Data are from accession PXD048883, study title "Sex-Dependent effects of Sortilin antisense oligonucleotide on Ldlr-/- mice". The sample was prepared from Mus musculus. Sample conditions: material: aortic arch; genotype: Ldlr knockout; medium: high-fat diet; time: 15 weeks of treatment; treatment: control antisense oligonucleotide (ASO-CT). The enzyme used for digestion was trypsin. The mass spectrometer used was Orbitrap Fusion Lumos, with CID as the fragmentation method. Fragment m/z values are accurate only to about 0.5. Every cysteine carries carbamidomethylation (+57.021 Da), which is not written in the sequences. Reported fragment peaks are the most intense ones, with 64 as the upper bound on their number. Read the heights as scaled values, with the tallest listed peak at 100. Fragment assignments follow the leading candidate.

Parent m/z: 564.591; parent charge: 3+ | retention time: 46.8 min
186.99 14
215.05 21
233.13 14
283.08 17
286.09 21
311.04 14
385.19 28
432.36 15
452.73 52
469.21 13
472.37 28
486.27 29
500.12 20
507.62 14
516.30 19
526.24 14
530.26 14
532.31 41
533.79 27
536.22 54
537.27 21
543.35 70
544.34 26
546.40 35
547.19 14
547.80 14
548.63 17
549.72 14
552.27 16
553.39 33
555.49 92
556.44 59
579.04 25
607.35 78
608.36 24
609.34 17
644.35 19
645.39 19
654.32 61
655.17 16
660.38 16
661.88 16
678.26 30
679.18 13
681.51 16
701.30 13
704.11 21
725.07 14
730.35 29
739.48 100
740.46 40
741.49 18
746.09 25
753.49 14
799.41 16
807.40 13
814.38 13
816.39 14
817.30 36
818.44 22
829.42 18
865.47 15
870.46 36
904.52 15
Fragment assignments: none
Proposed peptides: no peptide assigned